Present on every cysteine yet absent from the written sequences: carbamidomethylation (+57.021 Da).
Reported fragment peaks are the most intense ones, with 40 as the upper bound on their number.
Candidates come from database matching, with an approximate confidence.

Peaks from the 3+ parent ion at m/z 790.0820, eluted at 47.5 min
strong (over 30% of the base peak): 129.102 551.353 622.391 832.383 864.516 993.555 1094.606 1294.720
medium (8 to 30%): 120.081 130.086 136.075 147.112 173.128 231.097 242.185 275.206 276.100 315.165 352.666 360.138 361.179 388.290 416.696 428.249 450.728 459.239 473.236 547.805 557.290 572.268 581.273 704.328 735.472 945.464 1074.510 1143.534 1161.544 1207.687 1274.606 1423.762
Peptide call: KADLEM[Oxidation]QIESLTEELAYLKK, confident, 99%
Modifications: oxidation on M6 | Elemental formula: C104H174N24O36S | Calculated monoisotopic mass: 2367.2243 Da | Bonds covered: 17 of 19 | Protein: Keratin, type I cytoskeletal 10 (KRT10, P13645) | Species: Homo sapiens | Measured neutral mass: 2367.224 Da | Order not shown by the fragments: K1-D3
Ion assignments: y1 at 147.11, y2 at 275.21, y3 at 388.29, y4 at 551.35, y5 at 622.39, y6 at 735.47, y7 at 864.52, y8 at 993.56, y9 at 1094.61, y9++ at 547.81, y10 at 1207.69, y11 at 1294.72, y12 at 1423.76, b3 at 315.17, b4 at 428.25, b5 at 557.29, b6 at 704.33, b6++ at 352.67, b7 at 832.38, b7++ at 416.70, b8 at 945.46, b8++ at 473.24, b9 at 1074.51, b10 at 1161.54, b10++ at 581.27, y1-H2O at 129.10, y1-NH3 at 130.09, b10-H2O at 1143.53, b10-H2O++ at 572.27, int(TE) at 231.10, int(LK) at 242.19, int(M[Oxidation]Q) at 276.10, int(TEE) at 360.14, imm. Y at 136.08

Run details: Biological source: Homo sapiens. Experimental condition: material: urine; clinical group: healthy; extract: protein fraction (ultrafiltration retentate, digested); fraction: fraction 7-9; method: LC-MS/MS, Q Exactive. Spectra were acquired by HCD fragmentation.